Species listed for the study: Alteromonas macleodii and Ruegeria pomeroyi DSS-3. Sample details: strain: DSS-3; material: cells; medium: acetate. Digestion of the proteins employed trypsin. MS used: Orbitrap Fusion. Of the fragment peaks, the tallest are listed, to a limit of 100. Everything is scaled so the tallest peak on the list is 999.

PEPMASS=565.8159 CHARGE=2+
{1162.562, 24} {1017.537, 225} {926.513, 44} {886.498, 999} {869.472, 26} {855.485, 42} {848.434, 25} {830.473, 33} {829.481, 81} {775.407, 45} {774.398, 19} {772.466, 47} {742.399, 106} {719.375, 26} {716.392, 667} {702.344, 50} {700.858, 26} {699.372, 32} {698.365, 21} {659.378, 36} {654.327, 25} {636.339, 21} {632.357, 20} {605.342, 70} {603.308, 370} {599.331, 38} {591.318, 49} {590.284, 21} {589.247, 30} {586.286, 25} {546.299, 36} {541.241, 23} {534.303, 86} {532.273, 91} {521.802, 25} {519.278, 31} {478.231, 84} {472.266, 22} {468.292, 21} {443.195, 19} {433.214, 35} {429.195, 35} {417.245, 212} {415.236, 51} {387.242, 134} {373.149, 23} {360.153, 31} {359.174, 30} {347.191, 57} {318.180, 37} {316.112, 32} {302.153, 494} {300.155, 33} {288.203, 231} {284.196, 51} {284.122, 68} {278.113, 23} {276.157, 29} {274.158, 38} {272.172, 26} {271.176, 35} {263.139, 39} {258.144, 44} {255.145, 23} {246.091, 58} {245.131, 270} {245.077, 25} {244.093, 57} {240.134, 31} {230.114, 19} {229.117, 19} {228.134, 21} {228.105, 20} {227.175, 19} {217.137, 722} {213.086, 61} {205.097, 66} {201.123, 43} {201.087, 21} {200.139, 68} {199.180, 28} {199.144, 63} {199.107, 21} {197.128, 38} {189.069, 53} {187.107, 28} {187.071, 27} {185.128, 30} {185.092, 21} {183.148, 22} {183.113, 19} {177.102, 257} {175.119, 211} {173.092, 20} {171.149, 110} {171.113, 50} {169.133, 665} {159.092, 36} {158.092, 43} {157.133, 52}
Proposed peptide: IMGIIADELR (99%)
Modified residues: none
Elemental formula: C49H87N13O15S
Calculated monoisotopic mass: 1129.6165 Da
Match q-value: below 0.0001
Assignments: 175.119 y1+, 288.203 y2+, 417.245 y3+, 532.273 y4+, 603.308 y5+, 716.392 y6+, 829.481 y7+, 886.498 y8+, 1017.537 y9+, 245.131 b2+, 302.153 b3+, 415.236 b4+, 158.092 y1-NH3+, 271.176 y2-NH3+, 586.286 y5-NH3+, 699.372 y6-NH3+, 869.472 y8-NH3+, 217.137 a2+, 274.158 a3+, 387.242 a4+, 157.133 int(IA-CO), 171.113 int(GI), 185.128 int(IA), 187.071 int(AD), 189.069 int(MG), 199.180 int(II-CO), 227.175 int(II), 245.077 int(DE), 284.196 int(GII), 300.155 int(IAD), 316.112 int(ADE), 429.195 int(IADE)
Probably mixed in: GFIAKPDFTQIMAEK (3+, m/z 565.96): 205.097 b2+, 276.157 y2+, 318.180 b3+, 347.191 y3+, 478.231 y4+, 591.318 y5+, 719.375 y6+